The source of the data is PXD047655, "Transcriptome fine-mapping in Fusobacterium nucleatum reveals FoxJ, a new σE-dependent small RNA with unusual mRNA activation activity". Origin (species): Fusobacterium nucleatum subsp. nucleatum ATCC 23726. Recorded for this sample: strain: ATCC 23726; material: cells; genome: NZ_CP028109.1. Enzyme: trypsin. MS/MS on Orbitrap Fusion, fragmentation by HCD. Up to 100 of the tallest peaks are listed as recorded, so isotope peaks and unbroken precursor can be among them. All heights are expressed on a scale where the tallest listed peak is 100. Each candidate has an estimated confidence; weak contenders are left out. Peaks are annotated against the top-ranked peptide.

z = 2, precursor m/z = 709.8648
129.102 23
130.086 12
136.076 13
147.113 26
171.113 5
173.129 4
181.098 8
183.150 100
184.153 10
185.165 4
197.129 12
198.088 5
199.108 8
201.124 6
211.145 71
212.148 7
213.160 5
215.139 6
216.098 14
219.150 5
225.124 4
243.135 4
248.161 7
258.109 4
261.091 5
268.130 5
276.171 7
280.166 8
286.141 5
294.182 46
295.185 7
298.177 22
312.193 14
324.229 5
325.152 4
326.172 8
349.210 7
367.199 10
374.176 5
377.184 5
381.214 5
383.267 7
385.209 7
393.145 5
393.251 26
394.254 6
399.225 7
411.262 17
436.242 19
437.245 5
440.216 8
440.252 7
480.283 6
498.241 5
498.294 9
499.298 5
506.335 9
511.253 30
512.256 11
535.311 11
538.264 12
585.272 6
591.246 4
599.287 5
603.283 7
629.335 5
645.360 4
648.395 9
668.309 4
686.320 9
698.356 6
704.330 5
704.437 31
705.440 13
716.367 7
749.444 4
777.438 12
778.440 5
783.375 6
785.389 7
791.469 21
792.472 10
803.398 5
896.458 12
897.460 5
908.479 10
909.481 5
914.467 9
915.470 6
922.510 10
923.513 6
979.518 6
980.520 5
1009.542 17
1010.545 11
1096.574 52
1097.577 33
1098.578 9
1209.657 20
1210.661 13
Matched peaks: 147.11: y(1) +K | 248.16: y(2) +T | 349.21: y(3) +T | 436.24: y(4) +S | 535.31: y(5) +V | 648.40: y(6) +I | 777.44: y(7) +E | 908.48: y(8) +M | 979.52: y(9) +A | 225.12: b(2) +[Gln->pyro-Glu]-QI | 326.17: b(3) +T | 440.22: b(4) +N | 511.25: b(5) +A | 129.10: y(1)-H2O | 130.09: y(1)-NH3 | 197.13: a(2) | 298.18: a(3) | 437.25: y(4) isotope | 512.26: b(5) isotope | 778.44: y(7) isotope | 909.48: y(8) isotope | 980.52: y(9) isotope
Candidate: [Gln->pyro-Glu]-QITNAMEIVSTTK (0.99)
PTMs: cyclisation to pyroglutamate on the N-terminus | Precursor mass error: +1.9 ppm | Backbone bonds with an ion: 11 of 12 | From protein: ATP synthase gamma chain (atpG, Q8RGE1) | Protein positions: 19-31
Probably mixed in: IPLSSMSPTIVFK, charge 2, m/z 710.40; its peaks: 211.15: b(2) | 294.18: y(2) | 324.23: b(3) | 393.25: y(3) | 411.26: b(4) | 498.29: b(5) | 506.34: y(4) | 629.34: b(6) | 704.44: y(6) | 716.37: b(7) | 791.47: y(7) | 914.47: b(9) | 922.51: y(8) | 1009.54: y(9) | 1096.57: y(10) | 1209.66: y(11)